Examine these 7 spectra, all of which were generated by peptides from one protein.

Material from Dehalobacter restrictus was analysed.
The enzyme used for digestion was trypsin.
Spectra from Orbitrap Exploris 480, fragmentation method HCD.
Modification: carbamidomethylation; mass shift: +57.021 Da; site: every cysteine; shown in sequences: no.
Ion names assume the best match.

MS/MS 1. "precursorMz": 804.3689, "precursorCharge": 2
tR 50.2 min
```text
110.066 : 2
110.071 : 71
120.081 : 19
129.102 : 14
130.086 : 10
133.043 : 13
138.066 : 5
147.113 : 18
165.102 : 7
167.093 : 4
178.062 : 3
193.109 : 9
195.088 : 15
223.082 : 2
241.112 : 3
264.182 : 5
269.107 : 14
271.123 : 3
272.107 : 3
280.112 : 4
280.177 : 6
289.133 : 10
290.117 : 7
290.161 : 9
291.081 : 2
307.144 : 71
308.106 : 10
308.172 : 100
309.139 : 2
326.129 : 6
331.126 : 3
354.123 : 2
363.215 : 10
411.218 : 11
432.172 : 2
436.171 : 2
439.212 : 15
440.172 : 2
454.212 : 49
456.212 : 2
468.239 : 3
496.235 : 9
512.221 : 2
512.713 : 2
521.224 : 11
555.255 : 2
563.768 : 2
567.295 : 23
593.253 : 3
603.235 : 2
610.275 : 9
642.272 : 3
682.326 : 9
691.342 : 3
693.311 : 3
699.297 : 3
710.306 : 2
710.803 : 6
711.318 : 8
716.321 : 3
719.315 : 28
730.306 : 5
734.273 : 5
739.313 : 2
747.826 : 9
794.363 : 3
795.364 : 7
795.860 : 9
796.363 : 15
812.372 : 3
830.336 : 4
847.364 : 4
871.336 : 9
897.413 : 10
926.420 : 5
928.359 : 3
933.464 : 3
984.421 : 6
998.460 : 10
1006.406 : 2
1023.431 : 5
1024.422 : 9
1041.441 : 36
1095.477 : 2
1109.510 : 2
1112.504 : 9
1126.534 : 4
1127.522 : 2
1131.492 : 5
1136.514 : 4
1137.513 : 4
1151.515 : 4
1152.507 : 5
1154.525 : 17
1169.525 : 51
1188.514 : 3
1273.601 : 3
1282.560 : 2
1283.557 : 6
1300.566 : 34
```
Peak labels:
m/z 110.071: Imm-H
m/z 120.081: Imm-F
m/z 129.102: y1-H2O
m/z 130.086: y1-NH3
m/z 133.043: Imm-C(cam)
m/z 147.113: y1
m/z 167.093: internal GH-CO
m/z 195.088: internal GH
m/z 241.112: internal HM-CO
m/z 269.107: internal HM
m/z 280.112: internal FC-CO
m/z 280.177: a3
m/z 289.133: y2-H2O
m/z 290.117: y2-NH3
m/z 290.161: b3-H2O
m/z 307.144: y2
m/z 308.106: internal FC
m/z 308.172: b3
m/z 326.129: internal GHM
m/z 331.126: internal TND
m/z 411.218: a4
m/z 432.172: internal TTND
m/z 439.212: b4
m/z 440.172: internal HMGN
m/z 454.212: y3
m/z 468.239: a5
m/z 496.235: b5
m/z 512.221: b10-H2O++
m/z 512.713: b10-NH3++
m/z 521.224: b10++
m/z 567.295: y4
m/z 593.253: b6-NH3
m/z 610.275: b6
m/z 642.272: y11-NH3++
m/z 682.326: y5
m/z 693.311: b7-H2O
m/z 710.306: y12-H2O++
m/z 710.803: y12-NH3++
m/z 711.318: b7
m/z 719.315: y12++
m/z 739.313: y13-NH3++
m/z 747.826: y13++
m/z 794.363: b8-H2O
m/z 795.364: parent-H2O++
m/z 795.860: parent-NH3++
m/z 796.363: y6
m/z 812.372: b8
m/z 897.413: y7
m/z 926.420: b9
m/z 998.460: y8
m/z 1023.431: b10-H2O
m/z 1024.422: b10-NH3
m/z 1041.441: b10
m/z 1095.477: y9-NH3
m/z 1112.504: y9
m/z 1126.534: a11
m/z 1136.514: b11-H2O
m/z 1137.513: b11-H2O isotope
m/z 1151.515: y10-H2O
m/z 1152.507: y10-NH3
m/z 1154.525: b11
m/z 1169.525: y10
m/z 1282.560: y11-H2O
m/z 1300.566: y11
Putative peptide: LGHMGNTTNDIFCK - confident

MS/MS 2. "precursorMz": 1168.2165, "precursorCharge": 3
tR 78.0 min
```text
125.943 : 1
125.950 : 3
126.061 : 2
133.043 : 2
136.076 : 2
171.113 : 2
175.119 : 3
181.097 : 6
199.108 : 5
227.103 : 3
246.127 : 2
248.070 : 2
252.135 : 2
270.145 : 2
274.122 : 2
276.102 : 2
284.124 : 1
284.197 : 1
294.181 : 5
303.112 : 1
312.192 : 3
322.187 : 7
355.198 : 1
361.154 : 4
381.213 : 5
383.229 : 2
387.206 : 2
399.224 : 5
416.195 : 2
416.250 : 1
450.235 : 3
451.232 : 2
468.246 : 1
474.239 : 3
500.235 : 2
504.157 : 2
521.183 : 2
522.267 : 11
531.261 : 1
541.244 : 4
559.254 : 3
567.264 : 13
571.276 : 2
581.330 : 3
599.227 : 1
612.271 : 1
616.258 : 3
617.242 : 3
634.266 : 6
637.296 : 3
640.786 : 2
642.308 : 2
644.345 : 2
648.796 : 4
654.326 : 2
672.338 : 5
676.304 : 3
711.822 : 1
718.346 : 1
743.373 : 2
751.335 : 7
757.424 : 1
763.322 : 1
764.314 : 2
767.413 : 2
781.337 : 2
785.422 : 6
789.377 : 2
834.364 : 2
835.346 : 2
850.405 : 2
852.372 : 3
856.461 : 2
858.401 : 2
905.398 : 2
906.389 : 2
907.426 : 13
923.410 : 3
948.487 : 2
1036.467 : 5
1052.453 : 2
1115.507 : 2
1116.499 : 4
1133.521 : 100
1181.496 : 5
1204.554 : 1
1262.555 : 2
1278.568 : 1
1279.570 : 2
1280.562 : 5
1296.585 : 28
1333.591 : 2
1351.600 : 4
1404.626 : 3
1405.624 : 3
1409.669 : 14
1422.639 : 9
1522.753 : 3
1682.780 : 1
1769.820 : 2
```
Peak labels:
m/z 133.043: Imm-C(cam)
m/z 136.076: Imm-Y
m/z 171.113: internal VA
m/z 175.119: y1
m/z 181.097: internal PT-H2O
m/z 199.108: internal PT
m/z 227.103: internal PE
m/z 246.127: internal CI-CO
m/z 248.070: internal SC
m/z 252.135: internal APT-H2O
m/z 270.145: internal APT
m/z 274.122: internal CI
m/z 276.102: b3
m/z 284.124: internal PEG
m/z 294.181: internal PTL-H2O
m/z 303.112: internal GMN
m/z 312.192: internal PTL
m/z 322.187: y2
m/z 361.154: internal LSC
m/z 383.229: internal APTL
m/z 387.206: internal CIL
m/z 399.224: internal PTLS
m/z 416.195: internal GMNI
m/z 451.232: y3
m/z 474.239: internal LSCI
m/z 504.157: b5-NH3
m/z 521.183: b5
m/z 522.267: y4
m/z 559.254: internal PTLSC
m/z 567.264: y10++
m/z 616.258: b6-H2O
m/z 617.242: b6-NH3
m/z 634.266: b6
m/z 637.296: y5
m/z 648.796: y11++
m/z 672.338: internal PTLSCI
m/z 751.335: y6
m/z 763.322: b7-H2O
m/z 764.314: b7-NH3
m/z 781.337: b7
m/z 834.364: b8-H2O
m/z 835.346: b8-NH3
m/z 850.405: y7
m/z 852.372: b8
m/z 905.398: b9-H2O
m/z 906.389: b9-NH3
m/z 907.426: y8
m/z 923.410: b9
m/z 1036.467: y9
m/z 1052.453: b10
m/z 1115.507: y10-H2O
m/z 1116.499: y10-NH3
m/z 1133.521: y10
m/z 1181.496: b11
m/z 1262.555: b12-H2O
m/z 1278.568: y11-H2O
m/z 1279.570: y11-NH3
m/z 1280.562: b12
m/z 1296.585: y11
m/z 1333.591: b13-H2O
m/z 1351.600: b13
m/z 1404.626: b14-H2O
m/z 1405.624: b14-NH3
m/z 1409.669: y12
m/z 1422.639: b14
m/z 1522.753: y13
m/z 1682.780: y14
m/z 1769.820: y15
Putative peptide: SMGMNIFAAEEVAAPTLSCILYPEGVNDAEFR - confident

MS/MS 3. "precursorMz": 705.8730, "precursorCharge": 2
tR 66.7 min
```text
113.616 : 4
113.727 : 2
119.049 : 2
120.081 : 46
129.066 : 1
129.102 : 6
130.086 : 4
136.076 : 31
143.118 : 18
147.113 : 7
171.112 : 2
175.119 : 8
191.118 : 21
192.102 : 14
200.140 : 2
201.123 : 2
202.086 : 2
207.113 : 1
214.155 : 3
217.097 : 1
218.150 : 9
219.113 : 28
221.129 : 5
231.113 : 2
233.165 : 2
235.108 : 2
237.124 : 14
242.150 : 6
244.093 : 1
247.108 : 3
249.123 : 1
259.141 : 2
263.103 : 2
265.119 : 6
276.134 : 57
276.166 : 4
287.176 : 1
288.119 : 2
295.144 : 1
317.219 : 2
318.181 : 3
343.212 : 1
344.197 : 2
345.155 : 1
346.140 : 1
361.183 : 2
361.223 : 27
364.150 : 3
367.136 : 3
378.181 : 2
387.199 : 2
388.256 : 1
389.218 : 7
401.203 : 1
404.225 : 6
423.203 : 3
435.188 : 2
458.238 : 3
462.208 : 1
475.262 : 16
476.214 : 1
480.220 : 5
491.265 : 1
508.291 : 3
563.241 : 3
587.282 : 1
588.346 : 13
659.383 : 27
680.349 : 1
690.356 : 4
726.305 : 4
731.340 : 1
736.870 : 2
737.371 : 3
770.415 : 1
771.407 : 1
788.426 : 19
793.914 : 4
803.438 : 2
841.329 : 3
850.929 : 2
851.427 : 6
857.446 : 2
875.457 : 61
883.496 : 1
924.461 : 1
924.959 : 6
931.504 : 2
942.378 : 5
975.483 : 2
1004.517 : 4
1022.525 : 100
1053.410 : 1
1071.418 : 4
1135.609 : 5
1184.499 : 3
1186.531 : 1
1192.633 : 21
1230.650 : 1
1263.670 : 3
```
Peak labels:
m/z 120.081: Imm-F
m/z 129.066: internal AG
m/z 143.118: internal GI-CO
m/z 171.112: internal GI
m/z 175.119: y1
m/z 191.118: a2
m/z 207.113: internal FS-CO
m/z 217.097: internal FS-H2O
m/z 219.113: b2
m/z 235.108: internal FS
m/z 242.150: internal AGI
m/z 259.141: y2-NH3
m/z 276.134: b3
m/z 276.166: y2
m/z 288.119: internal SEA
m/z 318.181: internal GIF
m/z 346.140: internal FSE-H2O
m/z 361.223: a4
m/z 364.150: internal FSE
m/z 387.199: y3-NH3
m/z 389.218: b4
m/z 401.203: internal SEAL
m/z 404.225: y3
m/z 435.188: internal FSEA
m/z 458.238: y4-NH3
m/z 475.262: y4
m/z 588.346: y5
m/z 659.383: y6
m/z 770.415: y7-H2O
m/z 771.407: y7-NH3
m/z 788.426: y7
m/z 857.446: y8-H2O
m/z 875.457: y8
m/z 1004.517: y9-H2O
m/z 1022.525: y9
m/z 1135.609: y10
m/z 1192.633: y11
m/z 1263.670: y12
Putative peptide: FAGIFSEALAQTR - confident

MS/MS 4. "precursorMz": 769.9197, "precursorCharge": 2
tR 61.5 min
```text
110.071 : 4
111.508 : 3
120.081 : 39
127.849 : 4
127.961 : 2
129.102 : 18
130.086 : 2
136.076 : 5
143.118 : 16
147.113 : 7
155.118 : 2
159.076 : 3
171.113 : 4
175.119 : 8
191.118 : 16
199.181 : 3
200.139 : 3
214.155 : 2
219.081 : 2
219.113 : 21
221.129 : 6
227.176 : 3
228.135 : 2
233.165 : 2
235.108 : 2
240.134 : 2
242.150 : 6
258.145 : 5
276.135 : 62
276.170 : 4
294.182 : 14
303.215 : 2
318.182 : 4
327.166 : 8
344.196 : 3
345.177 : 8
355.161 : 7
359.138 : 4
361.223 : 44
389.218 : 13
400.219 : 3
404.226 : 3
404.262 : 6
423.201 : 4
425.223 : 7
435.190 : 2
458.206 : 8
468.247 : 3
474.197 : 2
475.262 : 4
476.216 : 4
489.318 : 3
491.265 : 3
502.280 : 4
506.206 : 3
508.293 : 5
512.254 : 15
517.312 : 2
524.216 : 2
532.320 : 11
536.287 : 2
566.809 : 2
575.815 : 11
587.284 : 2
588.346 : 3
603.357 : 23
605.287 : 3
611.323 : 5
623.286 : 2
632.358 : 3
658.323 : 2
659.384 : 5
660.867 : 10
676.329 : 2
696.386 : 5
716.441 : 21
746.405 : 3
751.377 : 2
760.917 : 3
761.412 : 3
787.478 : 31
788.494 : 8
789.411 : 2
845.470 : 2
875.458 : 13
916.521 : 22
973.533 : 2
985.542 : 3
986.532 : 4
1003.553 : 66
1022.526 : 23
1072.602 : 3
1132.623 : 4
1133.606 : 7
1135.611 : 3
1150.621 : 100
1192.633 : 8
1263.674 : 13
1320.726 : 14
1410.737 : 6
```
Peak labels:
m/z 120.081: Imm-F
m/z 129.102: y1-H2O
m/z 130.086: y1-NH3
m/z 143.118: internal GI-CO
m/z 147.113: y1
m/z 171.113: internal GI
m/z 191.118: a2
m/z 219.113: b2
m/z 235.108: internal FS
m/z 242.150: internal AGI
m/z 276.135: b3
m/z 303.215: y2
m/z 318.182: internal GIF
m/z 361.223: a4
m/z 389.218: b4
m/z 404.262: y3
m/z 435.190: internal FSEA
m/z 502.280: y9++
m/z 508.293: a5
m/z 532.320: y4
m/z 536.287: b5
m/z 566.809: y10-H2O++
m/z 575.815: y10++
m/z 603.357: y5
m/z 632.358: y11++
m/z 660.867: y12++
m/z 696.386: y13++
m/z 716.441: y6
m/z 760.917: parent-H2O++
m/z 761.412: parent-NH3++
m/z 787.478: y7
m/z 916.521: y8
m/z 985.542: y9-H2O
m/z 986.532: y9-NH3
m/z 1003.553: y9
m/z 1150.621: y10
m/z 1320.726: y12
Putative peptide: FAGIFSEALAQTRK - confident

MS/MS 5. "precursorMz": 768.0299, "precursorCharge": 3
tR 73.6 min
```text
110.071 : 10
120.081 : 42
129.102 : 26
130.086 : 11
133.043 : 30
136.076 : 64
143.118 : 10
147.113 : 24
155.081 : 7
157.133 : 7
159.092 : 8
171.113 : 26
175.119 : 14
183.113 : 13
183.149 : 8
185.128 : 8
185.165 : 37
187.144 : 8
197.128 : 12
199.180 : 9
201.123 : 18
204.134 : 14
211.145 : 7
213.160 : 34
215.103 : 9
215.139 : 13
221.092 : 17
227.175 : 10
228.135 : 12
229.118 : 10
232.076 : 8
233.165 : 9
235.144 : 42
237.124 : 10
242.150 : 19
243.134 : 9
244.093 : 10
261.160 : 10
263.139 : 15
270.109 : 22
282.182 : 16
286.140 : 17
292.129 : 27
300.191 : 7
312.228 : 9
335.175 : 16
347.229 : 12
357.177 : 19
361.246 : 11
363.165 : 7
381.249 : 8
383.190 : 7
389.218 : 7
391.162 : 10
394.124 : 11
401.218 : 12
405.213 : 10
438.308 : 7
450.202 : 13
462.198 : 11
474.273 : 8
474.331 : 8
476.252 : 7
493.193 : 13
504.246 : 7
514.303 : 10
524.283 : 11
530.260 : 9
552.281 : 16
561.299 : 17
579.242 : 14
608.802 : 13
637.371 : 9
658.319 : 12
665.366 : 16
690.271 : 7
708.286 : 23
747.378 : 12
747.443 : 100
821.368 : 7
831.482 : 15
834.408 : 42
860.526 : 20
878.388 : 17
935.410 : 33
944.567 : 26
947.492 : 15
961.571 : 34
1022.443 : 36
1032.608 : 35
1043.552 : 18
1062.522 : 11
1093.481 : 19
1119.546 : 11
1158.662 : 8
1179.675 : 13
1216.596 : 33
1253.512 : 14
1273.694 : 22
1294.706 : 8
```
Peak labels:
m/z 120.081: Imm-F
m/z 129.102: y1-H2O
m/z 130.086: y1-NH3
m/z 133.043: Imm-C(cam)
m/z 136.076: Imm-Y
m/z 147.113: y1
m/z 204.134: y2
m/z 221.092: b2
m/z 228.135: internal GGL
m/z 286.140: internal LDG
m/z 292.129: b3
m/z 335.175: y3
m/z 389.218: internal GALF
m/z 405.213: b4
m/z 450.202: y4
m/z 524.283: a5
m/z 552.281: b5
m/z 579.242: y5
m/z 637.371: a6
m/z 665.366: b6
m/z 690.271: y6-H2O
m/z 708.286: y6
m/z 821.368: y7
m/z 878.388: y8
m/z 935.410: y9
m/z 1022.443: y10
m/z 1093.481: y11
m/z 1253.512: y12
Putative peptide: YGALFILDGVCASGGLEEDMGK - confident
Probably co-isolated: IGADFATIPFGVLSK [z=2] - b2 171.113, b3 242.150, y3 347.229, b4 357.177, b5 504.246, y7 747.443, y8 860.526, y9 961.571, y10 1032.608, y11 1179.675, y12 1294.706

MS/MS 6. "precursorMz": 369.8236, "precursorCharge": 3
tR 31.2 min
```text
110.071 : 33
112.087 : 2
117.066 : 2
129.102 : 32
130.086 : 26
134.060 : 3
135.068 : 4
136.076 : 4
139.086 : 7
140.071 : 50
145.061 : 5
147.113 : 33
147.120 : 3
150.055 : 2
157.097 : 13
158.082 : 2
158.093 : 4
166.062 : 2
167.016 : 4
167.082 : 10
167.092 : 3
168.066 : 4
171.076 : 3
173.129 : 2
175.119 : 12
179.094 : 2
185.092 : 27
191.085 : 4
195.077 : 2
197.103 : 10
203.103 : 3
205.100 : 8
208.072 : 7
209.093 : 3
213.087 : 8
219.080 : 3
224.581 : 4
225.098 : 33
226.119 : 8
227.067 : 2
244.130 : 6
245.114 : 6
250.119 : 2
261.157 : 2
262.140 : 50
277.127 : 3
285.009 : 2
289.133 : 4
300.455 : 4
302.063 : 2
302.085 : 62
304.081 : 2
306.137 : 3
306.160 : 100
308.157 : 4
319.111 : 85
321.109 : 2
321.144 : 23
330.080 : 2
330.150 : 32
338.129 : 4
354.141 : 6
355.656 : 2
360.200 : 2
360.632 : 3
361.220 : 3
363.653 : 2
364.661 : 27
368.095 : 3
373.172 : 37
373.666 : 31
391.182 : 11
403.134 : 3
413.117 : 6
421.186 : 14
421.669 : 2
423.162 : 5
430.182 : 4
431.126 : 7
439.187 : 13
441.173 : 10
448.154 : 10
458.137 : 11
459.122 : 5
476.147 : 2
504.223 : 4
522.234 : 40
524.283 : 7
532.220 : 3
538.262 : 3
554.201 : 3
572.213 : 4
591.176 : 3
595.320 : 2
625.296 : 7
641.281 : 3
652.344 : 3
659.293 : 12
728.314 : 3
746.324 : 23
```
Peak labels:
m/z 110.071: Imm-H
m/z 112.087: Imm-R-NH3
m/z 158.093: y1-NH3
m/z 175.119: y1
m/z 203.103: a2
m/z 213.087: b2-H2O
m/z 289.133: y2-NH3
m/z 306.160: y2
m/z 321.144: y5-H2O++
m/z 330.150: y5++
m/z 354.141: internal HTD
m/z 364.661: y6-H2O++
m/z 373.666: y6++
m/z 421.186: y3
m/z 430.182: y7-H2O++
m/z 439.187: y7++
m/z 441.173: internal SHTD
m/z 504.223: y4-H2O
m/z 522.234: y4
m/z 641.281: y5-H2O
m/z 659.293: y5
m/z 728.314: y6-H2O
m/z 746.324: y6
Putative peptide: ETMSHTDMR - confident
Probably co-isolated: SGAYVSR [z=2] - b2 145.061, y3 361.220, y4 524.283, y5 595.320, y6 652.344

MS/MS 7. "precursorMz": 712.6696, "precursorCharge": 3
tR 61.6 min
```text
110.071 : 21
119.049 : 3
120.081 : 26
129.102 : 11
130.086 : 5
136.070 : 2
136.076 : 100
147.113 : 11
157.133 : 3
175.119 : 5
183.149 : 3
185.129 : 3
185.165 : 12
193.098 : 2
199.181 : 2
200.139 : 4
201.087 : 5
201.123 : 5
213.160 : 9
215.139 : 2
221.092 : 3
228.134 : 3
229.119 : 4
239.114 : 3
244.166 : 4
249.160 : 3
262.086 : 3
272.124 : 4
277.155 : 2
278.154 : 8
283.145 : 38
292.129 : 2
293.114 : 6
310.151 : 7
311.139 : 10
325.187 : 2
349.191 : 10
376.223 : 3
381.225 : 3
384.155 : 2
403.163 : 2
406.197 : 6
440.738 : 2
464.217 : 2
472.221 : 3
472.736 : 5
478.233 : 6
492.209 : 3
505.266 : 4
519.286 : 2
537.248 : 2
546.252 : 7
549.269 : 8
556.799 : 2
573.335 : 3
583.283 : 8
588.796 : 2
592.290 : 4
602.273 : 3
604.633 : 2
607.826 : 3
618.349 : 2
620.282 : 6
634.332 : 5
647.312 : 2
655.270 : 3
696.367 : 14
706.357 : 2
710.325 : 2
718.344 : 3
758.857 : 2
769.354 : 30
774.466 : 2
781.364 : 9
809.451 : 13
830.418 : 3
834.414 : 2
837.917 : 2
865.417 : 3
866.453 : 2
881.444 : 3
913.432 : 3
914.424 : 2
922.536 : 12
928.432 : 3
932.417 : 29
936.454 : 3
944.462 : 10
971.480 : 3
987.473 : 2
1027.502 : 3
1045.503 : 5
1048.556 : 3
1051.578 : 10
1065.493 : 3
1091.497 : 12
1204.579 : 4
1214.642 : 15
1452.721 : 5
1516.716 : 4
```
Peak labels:
m/z 110.071: Imm-H
m/z 120.081: Imm-F
m/z 129.102: y1-H2O
m/z 130.086: y1-NH3
m/z 136.076: Imm-Y
m/z 147.113: y1
m/z 193.098: internal YG-CO
m/z 200.139: internal IN-CO
m/z 201.087: internal AE
m/z 221.092: internal YG
m/z 228.134: internal IN
m/z 239.114: internal TH
m/z 249.160: internal IY-CO
m/z 262.086: internal NM(ox)
m/z 272.124: internal AEA
m/z 277.155: internal IY
m/z 278.154: y2
m/z 283.145: a2
m/z 292.129: internal GYA
m/z 310.151: internal ATH
m/z 311.139: b2
m/z 325.187: internal PIN
m/z 349.191: y3
m/z 384.155: internal YGY
m/z 403.163: internal AEAM
m/z 464.217: b8-NH3++
m/z 472.221: internal PINM(ox)
m/z 472.736: b8++
m/z 478.233: y4
m/z 537.248: b9-H2O++
m/z 546.252: b9++
m/z 549.269: y5
m/z 592.290: a5
m/z 602.273: b5-H2O
m/z 620.282: b5
m/z 758.857: y13++
m/z 769.354: y7
m/z 830.418: b7
m/z 913.432: y16++
m/z 932.417: y8
m/z 944.462: b8
m/z 1027.502: b9-CH4SO
m/z 1045.503: y9
m/z 1091.497: b9
m/z 1204.579: b10
m/z 1452.721: y13-CH4SO
m/z 1516.716: y13
Putative peptide: YFATHPINM(ox)IYGYAEAMK - confident

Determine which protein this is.
Aminotransferase class V-fold PLP-dependent enzyme (GQ588_14475, A0A857DK66).

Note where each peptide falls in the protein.
ETMSHTDMR (26-34), FAGIFSEALAQTR (35-47), FAGIFSEALAQTRK (35-48), YGALFILDGVCASGGLEEDMGK (157-178), YFATHPINMIYGYAEAMK (243-260), SMGMNIFAAEEVAAPTLSCILYPEGVNDAEFR (287-318), LGHMGNTTNDIFCK (342-355).

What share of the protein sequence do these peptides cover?
Residues covered: 109; residues in the protein: 389; coverage: 28%.